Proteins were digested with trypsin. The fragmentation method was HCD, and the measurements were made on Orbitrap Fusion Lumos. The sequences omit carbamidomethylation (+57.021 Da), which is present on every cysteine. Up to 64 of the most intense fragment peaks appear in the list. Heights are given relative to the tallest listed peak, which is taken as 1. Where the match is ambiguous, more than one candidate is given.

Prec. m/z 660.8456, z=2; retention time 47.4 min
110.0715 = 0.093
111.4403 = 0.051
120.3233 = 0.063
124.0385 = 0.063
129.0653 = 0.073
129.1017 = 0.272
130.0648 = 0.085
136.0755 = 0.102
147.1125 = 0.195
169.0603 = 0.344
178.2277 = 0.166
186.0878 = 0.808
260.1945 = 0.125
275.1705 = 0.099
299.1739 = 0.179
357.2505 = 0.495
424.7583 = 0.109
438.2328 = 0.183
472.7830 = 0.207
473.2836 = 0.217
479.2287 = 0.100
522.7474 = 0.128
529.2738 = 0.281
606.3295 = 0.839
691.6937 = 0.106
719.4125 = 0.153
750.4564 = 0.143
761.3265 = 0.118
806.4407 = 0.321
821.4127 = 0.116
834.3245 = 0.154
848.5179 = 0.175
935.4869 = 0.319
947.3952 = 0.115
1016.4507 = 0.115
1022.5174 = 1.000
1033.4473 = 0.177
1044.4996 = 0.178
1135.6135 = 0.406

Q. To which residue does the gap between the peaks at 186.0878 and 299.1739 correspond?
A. Gap of 113.0861 observed, consistent with residue mass 113.0841 for leucine or isoleucine (L/I).

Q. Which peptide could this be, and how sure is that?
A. GQLSESLPAYQK (99%)

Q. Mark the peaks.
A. 147.1125 [y1 +K], 275.1705 [y2 +Q], 438.2328 [y3 +Y], 606.3295 [y5 +PA], 719.4125 [y6 +L], 806.4407 [y7 +S], 935.4869 [y8 +E], 1022.5174 [y9 +S], 1135.6135 [y10 +L], 186.0878 [b2 +GQ], 299.1739 [b3 +L], 129.1017 [y1-H2O], 169.0603 [b2-NH3], 136.0755 [Imm-Y]